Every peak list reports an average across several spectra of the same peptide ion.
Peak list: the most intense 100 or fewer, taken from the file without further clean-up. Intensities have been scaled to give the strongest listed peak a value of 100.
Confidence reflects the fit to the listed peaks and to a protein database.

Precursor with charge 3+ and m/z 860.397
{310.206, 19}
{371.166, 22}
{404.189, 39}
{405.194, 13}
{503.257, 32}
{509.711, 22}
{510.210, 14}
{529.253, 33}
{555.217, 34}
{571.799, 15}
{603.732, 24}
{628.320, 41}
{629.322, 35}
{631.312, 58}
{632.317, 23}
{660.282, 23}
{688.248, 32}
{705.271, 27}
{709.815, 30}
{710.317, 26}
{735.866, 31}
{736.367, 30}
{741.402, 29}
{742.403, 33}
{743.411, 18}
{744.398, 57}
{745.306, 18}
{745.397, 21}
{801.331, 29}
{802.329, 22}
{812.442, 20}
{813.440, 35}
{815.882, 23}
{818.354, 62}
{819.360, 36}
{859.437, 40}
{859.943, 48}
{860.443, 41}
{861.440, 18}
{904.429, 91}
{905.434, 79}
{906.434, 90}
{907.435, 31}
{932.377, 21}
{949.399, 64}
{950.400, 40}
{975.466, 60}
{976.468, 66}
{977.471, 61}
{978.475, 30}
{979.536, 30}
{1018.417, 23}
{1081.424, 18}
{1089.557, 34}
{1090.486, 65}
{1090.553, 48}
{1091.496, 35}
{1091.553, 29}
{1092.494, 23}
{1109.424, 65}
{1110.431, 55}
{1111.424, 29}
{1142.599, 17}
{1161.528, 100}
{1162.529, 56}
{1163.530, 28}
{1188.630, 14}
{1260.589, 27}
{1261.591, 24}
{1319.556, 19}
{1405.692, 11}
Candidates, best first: {"QFGQEDIMC(cam)PLVADAC(cam)IQVC(cam)PK": "firm, 99%"}
Elemental formula: C109H175N29O35S4
Monoisotopic mass: 2578.1688 Da
Bonds covered: 13 of 21
Annotation:
ion	m/z
y(3)	404.189
y(4)	503.257
y(5)	631.312
y(6)	744.398
y(7)	904.429
y(8)	975.466
y(9)	1090.486
y(10)	1161.528
y(11)	1260.589
y(13)++	735.866
y(14)++	815.882
b(6)	705.271
b(7)	818.354
b(8)	949.399
b(9)	1109.424
b(11)	1319.556
b(6)-NH3	688.248
b(7)-NH3	801.331
b(8)-NH3	932.377
a(9)	1081.424
internal PLV	310.206
internal C(cam)PL	371.166
y(3) iso1	405.194
y(5) iso1	632.317
y(13)++ iso1	736.367
y(6) iso1	745.397
b(7)-NH3 iso1	802.329
b(7) iso1	819.360
y(7) iso1	905.434
y(7) iso2	906.434
y(7) iso3	907.435
b(8) iso1	950.400
y(8) iso1	976.468
y(8) iso2	977.471
y(8) iso3	978.475
y(9) iso1	1091.496
y(9) iso2	1092.494
b(9) iso1	1110.431
b(9) iso2	1111.424
y(10) iso1	1162.529
y(10) iso2	1163.530
y(11) iso1	1261.591

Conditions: Organism of origin: Zea mays. Tandem mass spectra were obtained by CID.